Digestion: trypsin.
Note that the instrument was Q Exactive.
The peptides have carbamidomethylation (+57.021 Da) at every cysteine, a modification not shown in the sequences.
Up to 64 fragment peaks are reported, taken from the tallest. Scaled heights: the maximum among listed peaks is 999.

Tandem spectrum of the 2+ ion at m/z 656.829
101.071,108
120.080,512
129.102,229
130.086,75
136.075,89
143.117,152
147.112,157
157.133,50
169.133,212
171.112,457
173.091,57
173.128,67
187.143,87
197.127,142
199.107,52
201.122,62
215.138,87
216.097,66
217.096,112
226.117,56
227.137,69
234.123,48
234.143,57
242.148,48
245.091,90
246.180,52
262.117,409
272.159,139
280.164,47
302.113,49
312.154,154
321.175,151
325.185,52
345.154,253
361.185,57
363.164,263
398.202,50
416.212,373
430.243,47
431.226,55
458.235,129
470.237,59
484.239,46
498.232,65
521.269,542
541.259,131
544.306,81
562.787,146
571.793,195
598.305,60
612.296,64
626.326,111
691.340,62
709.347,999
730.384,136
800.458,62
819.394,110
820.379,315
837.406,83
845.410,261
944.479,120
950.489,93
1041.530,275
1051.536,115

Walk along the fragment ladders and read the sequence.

Precursor record: m/z 656.829 | charge 2+ | neutral mass 1311.643 Da.

y series, read from the C-terminus, beginning at water plus a proton (19.018):
y1 147.112: +128.094 = K
y2 234.143: +87.031 = S
y3 321.175: +87.032 = S
y4 484.239: +163.064 = Y
y5 541.259: +57.020 = G
y6 612.296: +71.037 = A
y7 709.347: +97.051 = P
y8 837.406: +128.059 = Q
y9 950.489: +113.083 = L/I
y10 1051.536: +101.047 = T
Difference between MH+ and the last y ion: 261.11 = possibly F + N (order not shown)

b ladder from the N-terminus, baseline proton = 1.007:
b2 262.117: +261.110 = possibly F + N (order not shown)
b3 363.164: +101.047 = T

Combined: <261.110>TLQPAGYSSK. These steps give only the mass of each gap. Read L as L or I.

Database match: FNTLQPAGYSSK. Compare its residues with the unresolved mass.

261.110: FN, 261.111 by calculation
Total: 1311.646 Da calculated, 1311.643 Da from the precursor.

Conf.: confident, 99%
Fragment annotation:
  101.071 imm Q
  120.080 imm F
  129.102 y1-H2O
  130.086 y1-NH3
  136.075 imm Y
  147.112 y1
  187.143 int. TL-CO
  197.127 int. TL-H2O
  215.138 int. TL
  216.097 int. NT
  226.117 int. QP
  234.123 a2
  234.143 y2
  242.148 int. LQ
  245.091 b2-NH3
  262.117 b2
  321.175 y3
  345.154 b3-H2O
  363.164 b3
  458.235 b4-H2O
  484.239 y4
  541.259 y5
  612.296 y6
  691.340 y7-H2O
  709.347 y7
  819.394 y8-H2O
  820.379 y8-NH3
  837.406 y8
  950.489 y9
  1051.536 y10
Probable second peptide in the scan: VATPVDWKPGDK, 2+, precursor 656.85. Ions: b2 171.112, b3 272.159, y4 416.212, y5 544.306, y6 730.384, y7 845.410, y8 944.479, y9 1041.530